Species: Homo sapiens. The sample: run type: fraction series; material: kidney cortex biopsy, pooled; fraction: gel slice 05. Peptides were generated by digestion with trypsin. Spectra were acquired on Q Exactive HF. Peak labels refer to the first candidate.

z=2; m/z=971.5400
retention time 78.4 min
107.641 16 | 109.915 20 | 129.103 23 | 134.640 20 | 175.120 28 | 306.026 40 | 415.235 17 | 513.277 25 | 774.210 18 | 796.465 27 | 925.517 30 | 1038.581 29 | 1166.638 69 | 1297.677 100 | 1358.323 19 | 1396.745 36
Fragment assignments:
m/z 796.465: y7
m/z 1038.581: y9 +LE
m/z 1166.638: y11 +GA
m/z 1297.677: y12 +M
m/z 1396.745: y13 +V
Best match: FALTLVMGALESPNPLLR
ID confidence: 0.90
PTMs: none
Error: -5.3 ppm
Explained intensity: 51%
Bonds covered: 5 of 17
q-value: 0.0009
Protein: HEAT repeat-containing protein 5A (HEATR5A, Q86XA9)
Taxon: Homo sapiens
Stretches of unproven order: F1-L5, G8-A9, L10-E11, S12-R18